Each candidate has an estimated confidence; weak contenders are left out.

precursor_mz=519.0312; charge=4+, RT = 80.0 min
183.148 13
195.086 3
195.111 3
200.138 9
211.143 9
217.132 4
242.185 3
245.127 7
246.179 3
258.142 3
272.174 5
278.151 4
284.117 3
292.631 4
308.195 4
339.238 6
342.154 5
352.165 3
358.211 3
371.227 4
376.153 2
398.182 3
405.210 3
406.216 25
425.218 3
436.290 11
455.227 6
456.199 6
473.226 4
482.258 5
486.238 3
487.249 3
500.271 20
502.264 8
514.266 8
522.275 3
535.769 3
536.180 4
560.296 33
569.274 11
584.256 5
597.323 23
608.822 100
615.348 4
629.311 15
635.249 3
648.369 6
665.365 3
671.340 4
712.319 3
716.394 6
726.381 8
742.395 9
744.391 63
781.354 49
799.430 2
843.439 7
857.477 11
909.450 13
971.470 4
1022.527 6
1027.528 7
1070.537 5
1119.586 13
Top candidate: KEIEPFLPPLKPDYC[Carbamidomethyl]VK
Confidence: near certain, 99%
PTMs: carbamidomethylation on C15 | Monoisotopic mass: 2072.1016 Da | Mass error: -2.9 ppm | Matched intensity: 78% | Backbone bonds with an ion: 13 of 16 | Protein's organism: Homo sapiens | Precursor neutral mass: 2072.096 Da | Stretches of unproven order: K1-E2, P12-D13, V16-K17
Fragment annotation:
183.148 13 internal-LP-CO
195.086 3 ?
195.111 3 internal-PP
200.138 9 ?
211.143 9 internal-LP
217.132 4 internal-PF-CO
242.185 3 internal-LK
245.127 7 internal-PF
246.179 3 y2
258.142 3 b2
272.174 5 ?
278.151 4 ?
284.117 3 ?
292.631 4 ?
308.195 4 internal-LPP
339.238 6 internal-PLK
342.154 5 ?
352.165 3 ?
358.211 3 internal-PFL
371.227 4 b3
376.153 2 internal-PDY
398.182 3 ?
405.210 3 ?
406.216 25 y3
425.218 3 ?
436.290 11 internal-PPLK
455.227 6 y7++
456.199 6 ?
473.226 4 ?
482.258 5 b4-H2O
486.238 3 ?
487.249 3 ?
500.271 20 b4
502.264 8 ?
514.266 8 ?
522.275 3 ?
535.769 3 ?
536.180 4 internal-PDYC[Carbamidomethyl]
560.296 33 y9++
569.274 11 y4
584.256 5 ?
597.323 23 b5
608.822 100 y10++
615.348 4 ?
629.311 15 ?
635.249 3 internal-PDYC[Carbamidomethyl]V
648.369 6 internal-PPLKPD
665.365 3 y11++
671.340 4 ?
712.319 3 ?
716.394 6 a6
726.381 8 b6-H2O
742.395 9 ?
744.391 63 b6
781.354 49 y6
799.430 2 ?
843.439 7 y14-NH3++
857.477 11 b7
909.450 13 y7
971.470 4 ?
1022.527 6 y8
1027.528 7 ?
1070.537 5 ?
1119.586 13 y9
Further peaks fit a co-eluting peptide: HGFNQQTLGFFMK, charge 3, m/z 518.92; its peaks: b2 195.09, y2 278.15, b3 342.15, y3 425.22, b4 456.20, b5 584.26, y5 629.31, b6 712.32, y6 742.40

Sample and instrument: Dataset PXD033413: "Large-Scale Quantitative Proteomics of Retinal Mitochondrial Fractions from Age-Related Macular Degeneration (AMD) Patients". Organism(s): Homo sapiens. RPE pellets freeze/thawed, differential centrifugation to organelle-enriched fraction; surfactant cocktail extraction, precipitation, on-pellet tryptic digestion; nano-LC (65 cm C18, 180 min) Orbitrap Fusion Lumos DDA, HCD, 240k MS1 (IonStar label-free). Recorded for this sample: material: retinal pigment epithelium, organelle-enriched fraction; clinical group: early AMD (Minnesota Grading System stage 2). The peptides result from digestion with trypsin. The instrument in this experiment was Orbitrap Fusion Lumos.